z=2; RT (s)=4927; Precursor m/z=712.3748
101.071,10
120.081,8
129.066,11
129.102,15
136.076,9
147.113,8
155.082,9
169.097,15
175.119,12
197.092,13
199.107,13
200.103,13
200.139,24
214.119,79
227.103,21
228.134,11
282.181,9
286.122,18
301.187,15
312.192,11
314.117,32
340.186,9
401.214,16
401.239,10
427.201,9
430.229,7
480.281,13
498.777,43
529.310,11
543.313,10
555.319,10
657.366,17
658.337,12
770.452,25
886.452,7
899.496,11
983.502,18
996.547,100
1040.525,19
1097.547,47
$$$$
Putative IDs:
#1 VNIGGPDIDIEGPK - 0.99
Modified residues: none
Elemental formula: C62H102N16O22
Precursor mass error: -0.3 ppm
Intensity explained: 35%
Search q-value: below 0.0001
Measured neutral mass: 1422.735 Da
Order taken from the database: V1-N2, D7-I8, G12-P13
Peak labels: 129.102 = y1-H2O, 147.113 = y1, 197.092 = b2-NH3, 214.119 = b2, 228.134 = int(IGG), 301.187 = y3, 430.229 = y4, 543.313 = y5, 658.337 = y6, 886.452 = y8, 983.502 = y9, 1040.525 = y10, 1097.547 = y11

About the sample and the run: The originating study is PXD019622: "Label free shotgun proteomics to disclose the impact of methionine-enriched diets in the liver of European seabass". Species: Dicentrarchus labrax. Proteolysis was carried out with trypsin. The spectra were recorded on Q Exactive.